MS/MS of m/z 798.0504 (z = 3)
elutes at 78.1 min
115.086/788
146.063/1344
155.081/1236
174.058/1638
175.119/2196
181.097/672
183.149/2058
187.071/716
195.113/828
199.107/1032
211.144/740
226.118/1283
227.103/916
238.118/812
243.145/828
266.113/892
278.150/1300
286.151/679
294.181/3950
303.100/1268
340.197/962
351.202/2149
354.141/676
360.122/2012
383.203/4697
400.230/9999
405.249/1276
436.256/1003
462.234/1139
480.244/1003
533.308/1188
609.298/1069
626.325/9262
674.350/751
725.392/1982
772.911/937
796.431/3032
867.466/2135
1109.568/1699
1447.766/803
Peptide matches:
  (ac)-MEGPLT(ph)PPPLQGGGAAAVPEPGAR [99%]
Formula: C101H163N28O35PS; Theoretical neutral mass: 2391.1294 Da; Explained intensity: 78%; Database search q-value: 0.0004; Precursor neutral mass: 2391.129 Da
Fragment assignments:
m/z 175.119: y1
m/z 400.230: y4
m/z 626.325: y6
m/z 725.392: y7
m/z 796.431: y8
m/z 867.466: y9
m/z 1109.568: y13
m/z 1447.766: y16
m/z 772.911: y17 2+
m/z 174.058: b1
m/z 303.100: b2
m/z 360.122: b3
m/z 286.151: y3-NH3
m/z 383.203: y4-NH3
m/z 609.298: y6-NH3
m/z 146.063: a1
m/z 155.081: int. GP
m/z 183.149: int. PL-CO
m/z 187.071: int. EG
m/z 195.113: int. PP
m/z 199.107: int. PE-CO
m/z 211.144: int. PL
m/z 226.118: int. PGA
m/z 227.103: int. PE
m/z 405.249: int. PPPL
m/z 436.256: int. PPLQ
m/z 533.308: int. PPPLQ

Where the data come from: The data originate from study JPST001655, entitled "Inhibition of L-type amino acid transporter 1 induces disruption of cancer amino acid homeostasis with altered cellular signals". The sample analysed here came from Homo sapiens. The sample: material: biliary tract cancer cells; strain: KKU-055; time: 30 min; extract: Fe(III)-IMAC phosphopeptide enrichment. Digestion of the proteins employed trypsin. The instrument in this experiment was Q Exactive.